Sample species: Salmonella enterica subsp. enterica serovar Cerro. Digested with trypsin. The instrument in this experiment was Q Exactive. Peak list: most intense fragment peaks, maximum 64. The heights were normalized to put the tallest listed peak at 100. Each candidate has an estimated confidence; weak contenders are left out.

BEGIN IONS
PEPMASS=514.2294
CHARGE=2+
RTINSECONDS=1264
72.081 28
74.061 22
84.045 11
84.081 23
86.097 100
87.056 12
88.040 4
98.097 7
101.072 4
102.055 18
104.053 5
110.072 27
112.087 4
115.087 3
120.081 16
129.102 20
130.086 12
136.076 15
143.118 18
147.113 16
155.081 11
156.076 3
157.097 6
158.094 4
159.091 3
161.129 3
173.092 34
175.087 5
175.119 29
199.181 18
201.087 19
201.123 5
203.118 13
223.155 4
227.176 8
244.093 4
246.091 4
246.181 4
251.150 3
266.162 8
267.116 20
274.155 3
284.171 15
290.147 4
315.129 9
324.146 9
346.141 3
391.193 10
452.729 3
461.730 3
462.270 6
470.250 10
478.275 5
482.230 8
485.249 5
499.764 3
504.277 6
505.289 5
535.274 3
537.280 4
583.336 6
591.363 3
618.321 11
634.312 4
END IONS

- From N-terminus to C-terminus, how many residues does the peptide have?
  Peptide length = 8 residues.

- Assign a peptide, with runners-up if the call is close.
  M[+15.9949]FDNLTDR - 99%

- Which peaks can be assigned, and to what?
  74.061 [immonium T]; 86.097 [immonium L/I]; 87.056 [immonium N]; 88.040 [immonium D]; 104.053 [immonium M]; 112.087 [immonium R-NH3]; 120.081 [immonium F]; 158.094 [y1-NH3]; 175.119 [y1]; 267.116 [a2]; 290.147 [y2]; 346.141 [b3-CH4SO]; 391.193 [y3]; 482.230 [parent-CH4SO++]; 504.277 [y4]; 618.321 [y5]

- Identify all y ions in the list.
  y1, y2, y3, y4 and y5.